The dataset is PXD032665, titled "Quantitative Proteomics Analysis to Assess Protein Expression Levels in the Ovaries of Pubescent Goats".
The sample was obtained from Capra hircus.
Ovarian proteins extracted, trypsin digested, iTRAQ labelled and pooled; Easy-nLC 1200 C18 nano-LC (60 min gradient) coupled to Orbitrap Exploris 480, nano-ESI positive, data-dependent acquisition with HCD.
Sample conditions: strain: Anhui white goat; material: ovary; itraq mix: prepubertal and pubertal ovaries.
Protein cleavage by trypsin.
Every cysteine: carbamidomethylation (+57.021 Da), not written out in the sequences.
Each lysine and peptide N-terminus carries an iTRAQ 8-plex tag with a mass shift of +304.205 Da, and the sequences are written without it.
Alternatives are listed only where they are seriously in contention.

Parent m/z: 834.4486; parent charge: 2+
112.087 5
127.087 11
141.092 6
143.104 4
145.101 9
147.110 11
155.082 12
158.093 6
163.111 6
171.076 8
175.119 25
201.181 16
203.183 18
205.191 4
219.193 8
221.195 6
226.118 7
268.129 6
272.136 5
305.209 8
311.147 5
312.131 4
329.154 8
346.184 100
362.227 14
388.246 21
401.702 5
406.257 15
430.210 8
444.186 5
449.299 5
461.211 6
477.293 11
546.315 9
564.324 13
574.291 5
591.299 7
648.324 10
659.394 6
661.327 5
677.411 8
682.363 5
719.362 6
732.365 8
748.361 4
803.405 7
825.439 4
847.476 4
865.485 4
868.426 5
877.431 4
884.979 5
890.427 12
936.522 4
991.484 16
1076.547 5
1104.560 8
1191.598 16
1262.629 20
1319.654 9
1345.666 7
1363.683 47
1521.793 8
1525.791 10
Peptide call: TASLTSAASIDGNR (confidence 0.99)
PTMs: only the fixed ones | Calculated monoisotopic mass: 1666.8793 Da | Precursor mass error: +2.0 ppm | Bonds covered: 12 of 13 | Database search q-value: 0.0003 | Protein match: Protein NDRG2 (NDRG2, A0A8C2RU67) | Residues: 330-343 | Organism: Capra hircus | Neutral mass: 1666.883 Da
Peak assignments:
112.09 R-NH3 immonium
158.09 y1-NH3
175.12 y1
272.14 y2-NH3
305.21 whole tag
329.15 y3-NH3
346.18 y3
406.26 b1
444.19 y4-NH3
449.30 a2
461.21 y4
477.29 b2
546.32 b3-H2O
564.32 b3
574.29 y5
659.39 b4-H2O
661.33 y6
677.41 b4
732.37 y7
803.41 y8
825.44 precursor-H2O^2+
847.48 b6-H2O
865.49 b6
890.43 y9
936.52 b7
991.48 y10
1104.56 y11
1191.60 y12
1262.63 y13